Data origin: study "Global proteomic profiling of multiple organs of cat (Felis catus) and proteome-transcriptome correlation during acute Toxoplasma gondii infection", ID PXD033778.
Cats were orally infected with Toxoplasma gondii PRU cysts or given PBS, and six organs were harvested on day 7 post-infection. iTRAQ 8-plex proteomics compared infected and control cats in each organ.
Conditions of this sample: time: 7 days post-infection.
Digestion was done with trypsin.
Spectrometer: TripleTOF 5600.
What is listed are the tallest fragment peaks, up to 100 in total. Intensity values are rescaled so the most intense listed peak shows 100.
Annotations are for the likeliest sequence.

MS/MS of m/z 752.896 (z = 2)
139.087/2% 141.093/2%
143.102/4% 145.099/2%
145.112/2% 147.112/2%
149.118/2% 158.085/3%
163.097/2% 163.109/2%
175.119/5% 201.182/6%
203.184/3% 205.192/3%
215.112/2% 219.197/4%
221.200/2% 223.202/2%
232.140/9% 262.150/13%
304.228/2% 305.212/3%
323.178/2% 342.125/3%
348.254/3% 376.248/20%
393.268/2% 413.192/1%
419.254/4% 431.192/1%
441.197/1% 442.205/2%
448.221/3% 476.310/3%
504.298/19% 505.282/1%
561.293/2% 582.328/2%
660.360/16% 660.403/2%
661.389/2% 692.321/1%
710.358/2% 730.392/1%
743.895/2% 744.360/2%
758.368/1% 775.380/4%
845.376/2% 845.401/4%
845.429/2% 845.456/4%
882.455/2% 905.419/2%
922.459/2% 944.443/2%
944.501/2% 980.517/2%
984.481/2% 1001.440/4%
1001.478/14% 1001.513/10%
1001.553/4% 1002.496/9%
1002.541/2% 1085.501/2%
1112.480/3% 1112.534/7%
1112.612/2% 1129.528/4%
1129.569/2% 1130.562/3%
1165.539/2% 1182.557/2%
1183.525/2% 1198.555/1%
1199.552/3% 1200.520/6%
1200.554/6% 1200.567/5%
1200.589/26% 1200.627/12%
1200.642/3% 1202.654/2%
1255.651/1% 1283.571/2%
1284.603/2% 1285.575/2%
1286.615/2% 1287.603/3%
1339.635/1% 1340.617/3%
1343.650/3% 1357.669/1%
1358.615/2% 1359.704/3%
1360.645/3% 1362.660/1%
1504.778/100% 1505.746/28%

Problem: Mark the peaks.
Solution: y1 175.119; y2 232.140; y4 448.221; y5 561.293; y6 660.360; y7 775.380; y9 1001.478; y10 1129.569; b1 376.248; b4 730.392; b5 845.429; b6 944.501; y2-NH3 215.112; y4-NH3 431.192; y7-NH3 758.368; y9-NH3 984.481; y10-NH3 1112.534; b9-H2O 1255.651; a1 348.254; a2 476.310; parent-H2O^2 743.895; parent 1504.778; int. PED 342.125; int. PEDV 441.197; intact tag 305.212

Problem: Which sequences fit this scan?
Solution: {"[+304.2054]-AQPEDVISEGR": "99%"}

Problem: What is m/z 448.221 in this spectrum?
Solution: Ion y4 is the peak at m/z 448.221: the last 4 residues (SEGR), charge 1+.

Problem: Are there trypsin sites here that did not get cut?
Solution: No missed cleavages.

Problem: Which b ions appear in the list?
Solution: b1, b4, b5 and b6.